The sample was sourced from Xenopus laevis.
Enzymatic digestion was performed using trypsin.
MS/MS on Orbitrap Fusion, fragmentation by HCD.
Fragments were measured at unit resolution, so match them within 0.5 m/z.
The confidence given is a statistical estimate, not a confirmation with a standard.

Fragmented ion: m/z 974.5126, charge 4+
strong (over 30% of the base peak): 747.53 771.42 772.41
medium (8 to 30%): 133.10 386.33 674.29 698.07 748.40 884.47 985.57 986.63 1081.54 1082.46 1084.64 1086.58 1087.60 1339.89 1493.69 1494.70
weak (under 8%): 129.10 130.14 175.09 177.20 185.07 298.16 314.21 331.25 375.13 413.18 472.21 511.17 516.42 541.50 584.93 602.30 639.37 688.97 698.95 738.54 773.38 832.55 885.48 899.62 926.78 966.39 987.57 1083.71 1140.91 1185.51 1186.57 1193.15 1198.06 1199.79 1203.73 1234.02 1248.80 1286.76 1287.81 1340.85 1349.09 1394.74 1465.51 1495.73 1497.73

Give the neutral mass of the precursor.
Using (m/z − 1.00728) × 4, the mass is 3894.021 Da.

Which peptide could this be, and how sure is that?
LFLHKTPEDPSEVPGGFLSDLNTNSLTTIPSALVER (99%)

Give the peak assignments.
175.09 [y(1)], 386.33 [y(7)++], 511.17 [b(4)], 516.42 [y(4)], 639.37 [b(5)], 674.29 [y(6)], 698.07 [b(12)++], 747.53 [b(13)++], 771.42 [y(7)], 772.41 [y(7) 13C], 884.47 [y(8)], 885.48 [y(8) 13C], 985.57 [y(9)], 986.63 [y(9) 13C], 1081.54 [b(9)], 1086.58 [y(10)], 1087.60 [y(10) 13C], 1199.79 [y(11)], 1286.76 [y(12)], 1287.81 [y(12) 13C], 1339.89 [b(25)-H2O++], 1394.74 [b(12)], 1465.51 [y(28)++], 1493.69 [b(13)], 1494.70 [b(13) 13C]

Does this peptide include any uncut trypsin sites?
1 found, after K5.

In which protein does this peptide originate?
Glutamine--tRNA ligase (XELAEV_18025932mg, A0A974HMJ7), residues 692 to 727.

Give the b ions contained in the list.
b4, b5, b9, b12 and b13.

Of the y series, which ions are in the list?
y1, y4, y6, y7, y8, y9, y10, y11, y12 and y28.